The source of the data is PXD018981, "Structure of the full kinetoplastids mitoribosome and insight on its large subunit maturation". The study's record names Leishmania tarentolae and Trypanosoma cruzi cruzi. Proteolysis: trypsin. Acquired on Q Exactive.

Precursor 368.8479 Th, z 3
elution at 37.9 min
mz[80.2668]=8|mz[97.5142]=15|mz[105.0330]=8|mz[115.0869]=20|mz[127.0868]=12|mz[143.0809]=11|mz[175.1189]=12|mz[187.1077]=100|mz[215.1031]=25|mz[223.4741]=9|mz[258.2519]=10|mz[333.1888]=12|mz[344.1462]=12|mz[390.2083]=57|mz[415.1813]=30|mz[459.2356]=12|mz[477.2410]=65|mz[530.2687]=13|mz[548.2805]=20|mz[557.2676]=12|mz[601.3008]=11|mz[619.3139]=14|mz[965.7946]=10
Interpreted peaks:
175.1189: y1
333.1888: y3
390.2083: y4
477.2410: y5
548.2805: y6
619.3139: y7
215.1031: b2
344.1462: b3
415.1813: b4
459.2356: y5-H2O
530.2687: y6-H2O
601.3008: y7-H2O
187.1077: a2
115.0869: int AA-CO
143.0809: int AA
First choice: DVEAAAASGSAR (high)
Mods: none | Chemical formula: C43H73N15O19 | Theoretical neutral mass: 1103.5207 Da | Intensity explained: 83% | Order not fixed by the main ion series: D1-V2, S10-A11